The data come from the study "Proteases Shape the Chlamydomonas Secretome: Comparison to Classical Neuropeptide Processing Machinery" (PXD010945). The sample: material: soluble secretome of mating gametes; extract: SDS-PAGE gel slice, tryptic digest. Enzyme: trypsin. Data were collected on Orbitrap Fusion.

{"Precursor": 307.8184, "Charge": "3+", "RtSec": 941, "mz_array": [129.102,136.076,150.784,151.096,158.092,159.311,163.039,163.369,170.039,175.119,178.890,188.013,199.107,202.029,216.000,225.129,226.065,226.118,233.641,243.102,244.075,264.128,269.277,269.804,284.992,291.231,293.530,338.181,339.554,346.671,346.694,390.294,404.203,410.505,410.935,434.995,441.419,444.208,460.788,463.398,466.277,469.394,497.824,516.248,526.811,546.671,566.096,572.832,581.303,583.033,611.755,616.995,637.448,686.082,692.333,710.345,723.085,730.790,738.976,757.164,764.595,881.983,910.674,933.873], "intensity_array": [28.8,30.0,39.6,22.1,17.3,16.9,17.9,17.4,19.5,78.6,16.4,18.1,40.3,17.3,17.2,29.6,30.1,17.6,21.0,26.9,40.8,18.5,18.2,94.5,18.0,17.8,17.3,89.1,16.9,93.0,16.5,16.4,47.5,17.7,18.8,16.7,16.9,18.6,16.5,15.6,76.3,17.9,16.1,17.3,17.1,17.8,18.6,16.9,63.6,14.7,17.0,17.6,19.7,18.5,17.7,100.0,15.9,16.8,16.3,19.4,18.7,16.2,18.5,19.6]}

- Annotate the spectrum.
  imm Y (136.076), y1-NH3+ (158.092), y1+ (175.119), y3-NH3++ (225.129), y3++ (233.641), y6+++ (269.804), y2+ (338.181), y5-H2O++ (346.671), y6++ (404.203), y3+ (466.277), y4+ (581.303), y5-H2O+ (692.333), y5+ (710.345)

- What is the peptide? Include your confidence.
  GGPEDKYR (firm)